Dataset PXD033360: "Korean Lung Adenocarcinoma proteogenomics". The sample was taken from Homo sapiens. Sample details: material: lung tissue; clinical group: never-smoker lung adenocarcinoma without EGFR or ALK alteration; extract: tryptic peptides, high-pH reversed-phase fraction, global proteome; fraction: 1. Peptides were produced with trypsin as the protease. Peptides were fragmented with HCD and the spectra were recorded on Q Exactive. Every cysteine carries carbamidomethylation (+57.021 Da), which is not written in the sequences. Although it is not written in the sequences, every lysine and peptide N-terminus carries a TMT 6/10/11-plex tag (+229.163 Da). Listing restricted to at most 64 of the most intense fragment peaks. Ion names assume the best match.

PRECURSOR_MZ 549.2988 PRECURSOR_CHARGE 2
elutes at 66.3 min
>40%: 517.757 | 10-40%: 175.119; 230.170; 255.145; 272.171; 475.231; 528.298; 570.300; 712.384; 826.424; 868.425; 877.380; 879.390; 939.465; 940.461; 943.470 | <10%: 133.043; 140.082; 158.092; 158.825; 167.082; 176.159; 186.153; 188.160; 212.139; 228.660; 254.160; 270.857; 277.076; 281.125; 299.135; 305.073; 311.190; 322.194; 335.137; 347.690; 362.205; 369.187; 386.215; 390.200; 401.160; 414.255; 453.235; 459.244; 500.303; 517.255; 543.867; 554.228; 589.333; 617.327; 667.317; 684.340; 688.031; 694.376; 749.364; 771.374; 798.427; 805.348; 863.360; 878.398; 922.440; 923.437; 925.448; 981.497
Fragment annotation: 158.092: y1-NH3; 175.119: y1; 230.170: cleaved tag; 254.160: y2-H2O; 255.145: y2-NH3; 272.171: y2; 281.125: int. SNP-H2O; 299.135: int. SNP; 369.187: y3-NH3; 386.215: y3; 414.255: b2; 500.303: a3; 528.298: b3; 570.300: y5; 667.317: y6-NH3; 684.340: y6; 694.376: b5-H2O; 712.384: b5; 771.374: y7; 798.427: a6; 826.424: b6
Peptide call: PSNPSNPR
How sure: 0.99
Bond coverage: 6 of 7
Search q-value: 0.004
Protein: Peptidyl-prolyl cis-trans isomerase D (PPID, Q08752)
Location: 10-17